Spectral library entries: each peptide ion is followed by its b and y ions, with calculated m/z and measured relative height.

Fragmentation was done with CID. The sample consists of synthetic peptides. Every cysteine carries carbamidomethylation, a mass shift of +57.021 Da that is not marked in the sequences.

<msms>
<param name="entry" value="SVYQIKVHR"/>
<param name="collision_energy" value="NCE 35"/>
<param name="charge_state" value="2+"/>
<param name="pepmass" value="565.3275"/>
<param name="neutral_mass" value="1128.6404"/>
<mz_values>175.119 187.108 270.174 312.178 326.716 350.171 360.208 390.746 409.742 411.246 472.277 478.230 478.272 521.811 539.341 591.314 652.425 719.409 780.484 818.477 943.547 955.536 1042.616</mz_values>
<intensity_values>10 4 1 16 1 5 3 5 1 34 100 10 10 11 41 6 32 1 15 9 14 14 1</intensity_values>
<annotation>"y1" "b2" "y4++" "y2" "y5++" "b3" "b6++" "y6++" "b7++" "y3" "y7++" "b4" "b8++" "y8++" "y4" "b5" "y5" "b6" "y6" "b7" "y7" "b8" "y8"</annotation>
</msms>

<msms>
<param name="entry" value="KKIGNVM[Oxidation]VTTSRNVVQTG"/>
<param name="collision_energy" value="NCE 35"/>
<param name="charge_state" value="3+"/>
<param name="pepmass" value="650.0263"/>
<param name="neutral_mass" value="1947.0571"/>
<mz_values>214.155 257.197 271.176 305.146 370.281 387.217 394.228 404.214 427.303 430.733 443.763 481.257 494.286 503.282 541.346 544.810 581.315 588.326 617.325 640.414 666.377 704.367 723.398 761.388 772.932 773.426 787.449 822.467 846.441 860.458 886.496 886.518 910.488 937.020 961.506 987.566 1062.554 1088.613 1161.622 1175.645</mz_values>
<intensity_values>1 1 1 5 1 1 1 2 1 1 3 1 5 2 2 4 1 4 5 17 3 1 4 1 41 41 2 100 1 2 95 95 2 1 2 1 2 1 1 1</intensity_values>
<annotation>"b4++" "b2" "b5++" "y3" "b3" "y7++" "b7++" "y4" "b4" "y8++" "b8++" "y9++" "b9++" "y5" "b5" "b10++" "y11++" "b11++" "y6" "b6" "b12++" "y13++" "b13++" "y14++" "b14++" "y7" "b7" "b15++" "y16++" "y8" "b16++" "b8" "y17++" "b17++" "y9" "b9" "y10" "b10" "y11" "b11"</annotation>
</msms>

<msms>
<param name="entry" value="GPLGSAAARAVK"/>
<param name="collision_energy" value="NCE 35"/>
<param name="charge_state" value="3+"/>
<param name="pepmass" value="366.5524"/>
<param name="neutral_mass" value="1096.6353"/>
<mz_values>147.113 155.081 159.113 237.163 246.181 268.166 272.682 308.200 317.218 325.187 343.719 387.235 391.219 412.219 415.746 472.288 476.272 483.256 520.814 544.357 615.394 625.330 686.431 773.463 852.469</mz_values>
<intensity_values>2 16 1 1 1 8 1 2 1 3 3 12 1 1 100 81 3 1 1 1 1 1 1 1 1</intensity_values>
<annotation>"y1" "b2" "y3++" "y4++" "y2" "b3" "y5++" "y6++" "y3" "b4" "y7++" "y8++" "b9++" "b5" "y9++" "y10++" "b11++" "b6" "y11++" "y5" "y6" "b8" "y7" "y8" "b10"</annotation>
</msms>

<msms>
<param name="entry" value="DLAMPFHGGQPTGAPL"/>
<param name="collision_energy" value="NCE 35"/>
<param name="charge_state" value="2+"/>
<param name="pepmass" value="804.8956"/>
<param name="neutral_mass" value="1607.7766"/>
<mz_values>229.118 229.155 300.155 300.192 357.213 431.196 435.202 458.261 467.741 528.249 541.275 555.314 576.269 589.801 626.793 655.303 655.322 675.317 683.372 690.822 690.840 739.348 740.394 747.382 797.415 812.376 869.397 926.419 934.474 1054.477 1081.542 1151.530 1178.595 1252.578 1309.599 1309.636 1380.636 1380.673 1477.689</mz_values>
<intensity_values>8 8 4 4 4 5 1 2 1 6 5 16 3 5 7 17 17 9 10 31 31 100 32 37 2 1 2 2 10 22 9 2 19 4 5 5 46 46 1</intensity_values>
<annotation>"b2" "y2" "b3" "y3" "y4" "b4" "b8++" "y5" "y10++" "b5" "y11++" "y6" "b11++" "y12++" "b12++" "b13++" "y13++" "b6" "y7" "b14++" "y14++" "b15++" "y8" "y15++" "y9" "b7" "b8" "b9" "y10" "b10" "y11" "b11" "y12" "b12" "b13" "y13" "b14" "y14" "b15"</annotation>
</msms>

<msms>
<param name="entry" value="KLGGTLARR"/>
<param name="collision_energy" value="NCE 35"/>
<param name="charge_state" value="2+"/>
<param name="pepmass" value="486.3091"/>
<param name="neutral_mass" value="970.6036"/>
<mz_values>175.119 229.142 242.186 258.174 299.208 308.698 321.203 331.220 337.209 356.229 365.720 399.253 402.257 422.262 457.277 515.341 570.361 616.389 641.398 673.410 730.432 797.499 843.516</mz_values>
<intensity_values>75 7 15 4 5 2 3 9 9 14 51 12 12 100 47 17 14 13 10 7 36 90 15</intensity_values>
<annotation>"y1" "b5++" "b2" "y4++" "b3" "y5++" "b7++" "y2" "y6++" "b4" "y7++" "b8++" "y3" "y8++" "b5" "y4" "b6" "y5" "b7" "y6" "y7" "b8" "y8"</annotation>
</msms>

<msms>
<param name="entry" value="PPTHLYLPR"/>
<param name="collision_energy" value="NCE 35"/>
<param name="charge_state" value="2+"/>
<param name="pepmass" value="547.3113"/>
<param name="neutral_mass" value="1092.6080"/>
<mz_values>175.119 195.113 217.113 272.172 296.160 331.205 355.187 385.256 399.735 433.219 450.259 460.255 498.785 548.319 661.403 709.367 798.462 822.451 899.510 919.504 996.562</mz_values>
<intensity_values>4 4 1 12 6 16 1 10 38 30 18 1 100 1 47 6 27 14 24 3 21</intensity_values>
<annotation>"y1" "b2" "b4++" "y2" "b3" "y5++" "b6++" "y3" "y6++" "b4" "y7++" "b8++" "y8++" "y4" "y5" "b6" "y6" "b7" "y7" "b8" "y8"</annotation>
</msms>

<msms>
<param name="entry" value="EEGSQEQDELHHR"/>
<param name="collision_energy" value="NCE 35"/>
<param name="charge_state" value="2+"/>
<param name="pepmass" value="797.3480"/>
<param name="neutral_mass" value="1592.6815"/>
<mz_values>259.092 312.178 316.114 403.146 403.699 449.237 531.205 532.249 562.321 596.279 639.795 660.247 668.305 691.363 710.292 732.827 788.306 806.390 903.333 934.449 1032.375 1063.492 1145.459 1191.550 1278.582 1282.518 1335.604 1419.577 1464.646</mz_values>
<intensity_values>1 6 1 1 1 7 1 1 5 1 2 1 15 9 1 4 100 4 2 6 1 3 1 1 1 5 1 3 1</intensity_values>
<annotation>"b2" "y2" "b3" "b4" "y6++" "y3" "b5" "y8++" "y4" "y9++" "y10++" "b6" "y11++" "y5" "b12++" "y12++" "b7" "y6" "b8" "y7" "b9" "y8" "b10" "y9" "y10" "b11" "y11" "b12" "y12"</annotation>
</msms>

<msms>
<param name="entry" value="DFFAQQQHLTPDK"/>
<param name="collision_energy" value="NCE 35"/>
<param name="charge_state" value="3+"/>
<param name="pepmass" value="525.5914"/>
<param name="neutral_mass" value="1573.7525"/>
<mz_values>147.113 180.100 263.103 287.166 355.695 359.193 410.171 419.725 460.240 481.208 483.754 501.725 547.783 558.267 573.324 583.302 608.791 609.267 656.836 657.317 710.383 714.831 730.370 737.325 838.442 865.384 966.500 1002.443 1216.575</mz_values>
<intensity_values>1 1 11 1 1 1 5 1 1 3 4 1 4 1 1 21 1 1 100 100 1 1 1 1 1 1 1 1 1</intensity_values>
<annotation>"y1" "y3++" "b2" "y5++" "y6++" "y3" "b3" "y7++" "y4" "b4" "y8++" "b8++" "y9++" "b9++" "y5" "y10++" "b10++" "b5" "y11++" "b11++" "y6" "b12++" "y12++" "b6" "y7" "b7" "y8" "b8" "b10"</annotation>
</msms>